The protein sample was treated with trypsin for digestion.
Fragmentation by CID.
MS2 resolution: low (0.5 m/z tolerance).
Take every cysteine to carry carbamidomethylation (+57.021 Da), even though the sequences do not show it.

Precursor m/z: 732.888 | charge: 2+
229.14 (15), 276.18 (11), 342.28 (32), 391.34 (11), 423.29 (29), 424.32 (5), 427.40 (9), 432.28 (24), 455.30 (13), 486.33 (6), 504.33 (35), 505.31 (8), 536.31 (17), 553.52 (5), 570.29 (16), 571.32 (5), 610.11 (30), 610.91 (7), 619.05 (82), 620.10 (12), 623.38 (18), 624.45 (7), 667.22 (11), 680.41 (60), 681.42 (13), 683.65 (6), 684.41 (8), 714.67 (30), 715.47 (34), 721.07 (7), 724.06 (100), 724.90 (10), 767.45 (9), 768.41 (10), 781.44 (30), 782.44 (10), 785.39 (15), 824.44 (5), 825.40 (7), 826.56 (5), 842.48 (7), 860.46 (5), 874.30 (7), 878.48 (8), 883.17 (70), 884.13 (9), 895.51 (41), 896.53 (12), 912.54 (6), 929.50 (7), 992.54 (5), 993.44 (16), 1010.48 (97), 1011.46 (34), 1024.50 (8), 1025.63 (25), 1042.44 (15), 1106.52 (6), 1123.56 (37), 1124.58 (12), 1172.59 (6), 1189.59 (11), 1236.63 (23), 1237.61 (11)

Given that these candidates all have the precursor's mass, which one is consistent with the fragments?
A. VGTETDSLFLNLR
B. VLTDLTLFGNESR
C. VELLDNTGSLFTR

Best fit: C
Counting the matched b and y ions gives 1 for A, 3 for B and 24 for C.

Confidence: near certain, 99%
Ions assigned:
229.14: b2
276.18: y2
342.28: b3
391.34: y7++
423.29: y3
424.32: y3 isotope
455.30: b4
536.31: y4
570.29: b5
571.32: b5 isotope
619.05: y11++
623.38: y5
624.45: y5 isotope
680.41: y6
681.42: y6 isotope
683.65: y12++
684.41: b6
724.06: prec-H2O++
767.45: b7-H2O
768.41: b7-NH3
781.44: y7
782.44: y7 isotope
785.39: b7
824.44: b8-H2O
825.40: b8-NH3
842.48: b8
878.48: y8-NH3
895.51: y8
896.53: y8 isotope
912.54: b9-NH3
929.50: b9
992.54: y9-H2O
993.44: y9-NH3
1010.48: y9
1011.46: y9 isotope
1024.50: b10-H2O
1042.44: b10
1106.52: y10-NH3
1123.56: y10
1124.58: y10 isotope
1172.59: b11-NH3
1189.59: b11
1236.63: y11
1237.61: y11 isotope